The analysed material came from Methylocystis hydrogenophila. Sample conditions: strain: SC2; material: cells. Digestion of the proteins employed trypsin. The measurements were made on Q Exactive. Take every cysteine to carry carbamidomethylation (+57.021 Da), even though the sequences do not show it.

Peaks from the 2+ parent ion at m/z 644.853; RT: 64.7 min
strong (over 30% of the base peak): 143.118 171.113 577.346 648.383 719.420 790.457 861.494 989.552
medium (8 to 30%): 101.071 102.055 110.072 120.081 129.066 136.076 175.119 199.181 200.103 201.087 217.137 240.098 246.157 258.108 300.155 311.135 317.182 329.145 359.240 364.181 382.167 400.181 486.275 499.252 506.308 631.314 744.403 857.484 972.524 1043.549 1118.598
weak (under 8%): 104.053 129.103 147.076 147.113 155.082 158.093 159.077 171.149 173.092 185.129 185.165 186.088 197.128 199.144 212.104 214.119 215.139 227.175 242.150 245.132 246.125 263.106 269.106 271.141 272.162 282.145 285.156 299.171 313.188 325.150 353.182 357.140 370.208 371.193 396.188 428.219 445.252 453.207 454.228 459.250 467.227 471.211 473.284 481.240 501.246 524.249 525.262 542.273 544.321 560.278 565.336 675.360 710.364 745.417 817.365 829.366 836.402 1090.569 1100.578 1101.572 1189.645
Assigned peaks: Imm-Q at 101.071 | Imm-E at 102.055 | Imm-F at 120.081 | a2 at 143.118 | y1-NH3 at 158.093 | b2 at 171.113 | internal AE-CO at 173.092 | y1 at 175.119 | internal LA at 185.129 | internal QA at 200.103 | internal AE at 201.087 | internal AAA at 214.119 | internal EQ-H2O at 240.098 | y2 at 246.157 | internal EQ at 258.108 | internal QAA at 271.141 | a3 at 272.162 | b3-H2O at 282.145 | internal AAAA at 285.156 | b3 at 300.155 | internal AEQ-H2O at 311.135 | internal AEQ at 329.145 | y3 at 359.240 | internal AEQA at 400.181 | b5-H2O at 481.240 | b5 at 499.252 | y4 at 506.308 | y5 at 577.346 | y6 at 648.383 | y7 at 719.420 | y8 at 790.457 | y9 at 861.494 | y10-NH3 at 972.524 | y10 at 989.552 | b11 at 1043.549 | y11-H2O at 1100.578 | y11-NH3 at 1101.572 | y11 at 1118.598
Matches:
* VAEQAAAAAFLAR (very strong)
Mods: none
Monoisotopic mass: 1287.6935 Da
Explained intensity: 69%
Cleavages seen: 11 of 12
From protein: Ribonuclease 3 (rnc, A0ABX6ELA9)
Location: 213-225
Order not shown by the fragments: V1-A2